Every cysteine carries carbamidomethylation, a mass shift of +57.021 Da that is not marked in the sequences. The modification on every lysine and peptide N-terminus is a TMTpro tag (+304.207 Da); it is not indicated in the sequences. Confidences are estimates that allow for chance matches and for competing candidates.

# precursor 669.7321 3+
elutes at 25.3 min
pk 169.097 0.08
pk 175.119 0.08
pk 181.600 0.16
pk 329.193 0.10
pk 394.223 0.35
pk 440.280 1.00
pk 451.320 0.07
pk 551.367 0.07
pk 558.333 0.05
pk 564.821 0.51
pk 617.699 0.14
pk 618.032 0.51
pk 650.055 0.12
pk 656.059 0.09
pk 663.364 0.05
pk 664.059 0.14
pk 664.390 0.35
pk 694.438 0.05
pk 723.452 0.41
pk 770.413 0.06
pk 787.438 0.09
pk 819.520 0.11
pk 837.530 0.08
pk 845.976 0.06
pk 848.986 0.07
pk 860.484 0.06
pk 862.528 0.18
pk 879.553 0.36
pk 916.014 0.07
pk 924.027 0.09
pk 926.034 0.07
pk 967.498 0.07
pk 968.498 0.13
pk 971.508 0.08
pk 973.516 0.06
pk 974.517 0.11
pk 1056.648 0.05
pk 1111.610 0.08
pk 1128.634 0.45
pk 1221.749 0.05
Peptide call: NRPDIIDPAILRPGR
P(correct): 0.70
Not ruled out: NRPDILDPALLRPGR (0.15)
Annotation for the leading candidate: 169.097 is int(PA), 175.119 is y1, 329.193 is y3, 394.223 is b4^2, 440.280 is y8^2, 551.367 is int(PAILR), 558.333 is b2-NH3, 564.821 is b7^2, 664.059 is p-NH3^3, 694.438 is y6-NH3, 770.413 is b4-NH3, 787.438 is b4, 862.528 is y8-NH3, 879.553 is y8, 1111.610 is b7-NH3, 1128.634 is b7

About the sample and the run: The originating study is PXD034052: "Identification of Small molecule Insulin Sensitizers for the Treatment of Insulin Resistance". The sample material stems from Mus musculus. The sample: multiplex: pooled TMTpro-16plex channels of mixed experimental conditions. Protein cleavage by trypsin. Data were collected with HCD fragmentation on Orbitrap Eclipse.